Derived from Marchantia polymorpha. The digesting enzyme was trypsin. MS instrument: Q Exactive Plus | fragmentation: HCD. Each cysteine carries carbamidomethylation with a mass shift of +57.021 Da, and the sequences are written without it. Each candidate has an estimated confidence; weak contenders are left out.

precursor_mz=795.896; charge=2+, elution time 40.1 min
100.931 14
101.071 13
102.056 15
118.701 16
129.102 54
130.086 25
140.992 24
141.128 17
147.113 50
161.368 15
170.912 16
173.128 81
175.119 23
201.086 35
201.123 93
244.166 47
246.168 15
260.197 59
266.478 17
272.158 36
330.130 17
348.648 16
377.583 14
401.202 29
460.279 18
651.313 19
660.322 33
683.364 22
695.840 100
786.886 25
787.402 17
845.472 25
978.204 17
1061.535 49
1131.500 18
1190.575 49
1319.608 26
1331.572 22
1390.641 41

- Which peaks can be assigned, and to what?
  101.071: Imm-Q
102.056: Imm-E
129.102: y1-H2O
130.086: y1-NH3
147.113: y1
173.128: a2
201.086: AE internal
201.123: b2
244.166: a3
260.197: y2
272.158: b3
330.130: AEE internal
401.202: b4
460.279: y4
651.313: y11-H2O 2+
660.322: y11 2+
695.840: y12 2+
786.886: precursor-H2O 2+
845.472: y7
1061.535: y9
1131.500: b10
1190.575: y10
1319.608: y11
1331.572: b12

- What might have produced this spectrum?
  SLAEESEQKEAELK (confidence 0.99)

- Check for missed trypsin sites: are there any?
  1: after K9.